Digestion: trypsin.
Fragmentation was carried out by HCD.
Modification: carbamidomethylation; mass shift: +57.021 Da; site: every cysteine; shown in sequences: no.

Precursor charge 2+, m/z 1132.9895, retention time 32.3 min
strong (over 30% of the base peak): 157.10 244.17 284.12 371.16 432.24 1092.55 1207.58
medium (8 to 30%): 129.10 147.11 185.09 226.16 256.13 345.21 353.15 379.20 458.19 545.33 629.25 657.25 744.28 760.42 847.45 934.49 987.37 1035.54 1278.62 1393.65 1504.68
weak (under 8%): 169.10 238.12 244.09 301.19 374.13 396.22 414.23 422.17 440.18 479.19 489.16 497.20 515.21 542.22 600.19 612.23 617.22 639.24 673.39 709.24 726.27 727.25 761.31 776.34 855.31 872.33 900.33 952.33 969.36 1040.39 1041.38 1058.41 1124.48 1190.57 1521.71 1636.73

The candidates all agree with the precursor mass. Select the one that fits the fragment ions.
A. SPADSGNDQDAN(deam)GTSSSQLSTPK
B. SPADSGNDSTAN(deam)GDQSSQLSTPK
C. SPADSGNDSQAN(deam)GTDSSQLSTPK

A: SPADSGNDQDAN(deam)GTSSSQLSTPK. Per candidate, the matched b and y ions number 26 for A, 17 for B and 17 for C.

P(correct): 99%
Fragment assignments: {"244.17": "y2", "1207.58": "y12", "371.16": "b4", "1092.55": "y11", "157.10": "a2", "432.24": "y4", "284.12": "internal PAD", "1278.62": "y13", "345.21": "y3", "185.09": "b2", "545.33": "y5", "256.13": "b3", "1393.65": "y14", "744.28": "b8", "458.19": "b5", "934.49": "y9", "147.11": "y1", "226.16": "y2-H2O", "760.42": "y7", "847.45": "y8", "987.37": "b10", "1035.54": "y10", "129.10": "y1-H2O", "629.25": "b7", "353.15": "b4-H2O", "1504.68": "y15-NH3", "374.13": "internal DSGN", "1521.71": "y15", "1058.41": "b11", "872.33": "b9", "414.23": "y4-H2O", "497.20": "b6-H2O", "515.21": "b6", "673.39": "y6", "238.12": "b3-H2O", "542.22": "internal PADSGN", "726.27": "b8-H2O", "1041.38": "b11-NH3", "440.18": "b5-H2O", "969.36": "b10-H2O", "1040.39": "b11-H2O", "169.10": "internal PA", "1636.73": "y16", "612.23": "b7-NH3", "855.31": "b9-NH3", "1124.48": "p-NH3²⁺", "727.25": "b8-NH3", "244.09": "internal DQ"}